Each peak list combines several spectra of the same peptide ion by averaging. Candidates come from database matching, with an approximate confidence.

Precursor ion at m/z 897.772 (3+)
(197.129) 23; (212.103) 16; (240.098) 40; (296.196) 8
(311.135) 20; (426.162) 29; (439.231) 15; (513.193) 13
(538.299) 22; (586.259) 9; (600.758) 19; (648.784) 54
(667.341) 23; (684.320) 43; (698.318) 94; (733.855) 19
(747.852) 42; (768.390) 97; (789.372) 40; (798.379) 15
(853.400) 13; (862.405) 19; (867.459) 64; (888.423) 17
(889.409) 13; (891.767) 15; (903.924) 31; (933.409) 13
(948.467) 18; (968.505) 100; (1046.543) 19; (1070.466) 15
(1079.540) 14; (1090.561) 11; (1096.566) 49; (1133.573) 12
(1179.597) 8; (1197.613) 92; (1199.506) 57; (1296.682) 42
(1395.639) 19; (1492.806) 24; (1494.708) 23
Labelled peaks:
  197.13 internal PV
  212.10 a2
  240.10 b2
  296.20 internal PVV
  311.14 b3
  426.16 b4
  439.23 y3
  513.19 b5
  538.30 y4
  648.78 b12(2+)
  667.34 y5
  698.32 b13(2+)
  747.85 b14(2+)
  768.39 y6
  789.37 b15-18(2+)
  798.38 b15(2+)
  853.40 b16-18(2+)
  862.41 b16(2+)
  867.46 y7
  891.77 prec-18(3+)
  903.92 b17-18(2+)
  933.41 b9
  968.51 y8
  1046.54 y18(2+)
  1070.47 b10
  1079.54 y9-17
  1096.57 y9
  1133.57 y20(2+)
  1179.60 y10-18
  1197.61 y10
  1199.51 b11
  1296.68 y11
  1395.64 b13
  1492.81 y13
  1494.71 b14
Candidate: Q(pyro)QADSSPVHHEPVVTQTVTEVYTR (99%)
Formula: C116H179N33O41; Cleavages seen: 18 of 23; Stretches of unproven order: Q1-Q2, P7-H9, Y22-R24

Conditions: This sample is of Escherichia coli origin. Tandem mass spectra were obtained by HCD.